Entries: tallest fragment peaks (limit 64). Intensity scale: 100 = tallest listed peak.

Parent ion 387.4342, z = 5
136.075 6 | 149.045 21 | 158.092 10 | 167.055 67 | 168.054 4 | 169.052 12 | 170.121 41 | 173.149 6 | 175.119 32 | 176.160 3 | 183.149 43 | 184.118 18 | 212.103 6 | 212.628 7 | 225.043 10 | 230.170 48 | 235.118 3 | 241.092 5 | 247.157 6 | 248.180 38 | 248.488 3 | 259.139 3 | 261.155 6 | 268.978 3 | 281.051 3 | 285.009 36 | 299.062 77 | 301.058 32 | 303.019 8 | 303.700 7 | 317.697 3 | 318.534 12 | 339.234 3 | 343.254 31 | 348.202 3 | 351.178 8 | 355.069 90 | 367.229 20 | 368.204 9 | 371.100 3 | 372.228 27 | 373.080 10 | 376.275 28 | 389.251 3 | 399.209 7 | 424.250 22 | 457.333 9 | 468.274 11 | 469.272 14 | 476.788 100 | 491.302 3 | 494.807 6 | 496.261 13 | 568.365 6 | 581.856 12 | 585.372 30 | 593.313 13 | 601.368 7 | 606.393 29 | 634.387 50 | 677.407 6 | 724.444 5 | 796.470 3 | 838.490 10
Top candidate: [+229.1629]-HGPLHPIPNRPVLTR (confidence 0.99)
Modifications: a TMT 6/10/11-plex tag on the N-terminus
Elemental formula: C85[13C]4H146N27[15N]O20
Error: -1.4 ppm
Explained intensity: 37%
Bond coverage: 9 of 14
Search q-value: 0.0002
From protein: PR domain zinc finger protein 10 (PRDM10, Q9NQV6)
Location: 189-203
Organism: Homo sapiens
Measured neutral mass: 1932.135 Da
Stretches of unproven order: P6-I7, P8-R10, P11-V12, L13-T14
Interpreted peaks: 158.09 (y1-NH3), 175.12 (y1), 184.12 (b1^2), 212.63 (b2^2), 230.17 (whole tag), 259.14 (y2-NH3), 261.16 (b3^2), 317.70 (b4^2), 339.23 (a1), 348.20 (PLH internal), 367.23 (b1), 368.20 (PNR internal), 389.25 (y3), 424.25 (b2), 468.27 (y8-NH3^2), 476.79 (y8^2), 581.86 (y10^2), 585.37 (y5), 606.39 (a4), 634.39 (b4), 677.41 (PNRPVL internal), 724.44 (y6-NH3), 838.49 (y7-NH3)

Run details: Organism: Homo sapiens. The sample: material: lung tissue; clinical group: never-smoker lung adenocarcinoma without EGFR or ALK alteration; extract: tryptic peptides, high-pH reversed-phase fraction, global proteome; fraction: 4. Protease: trypsin. Instrument: Q Exactive; fragmentation: HCD.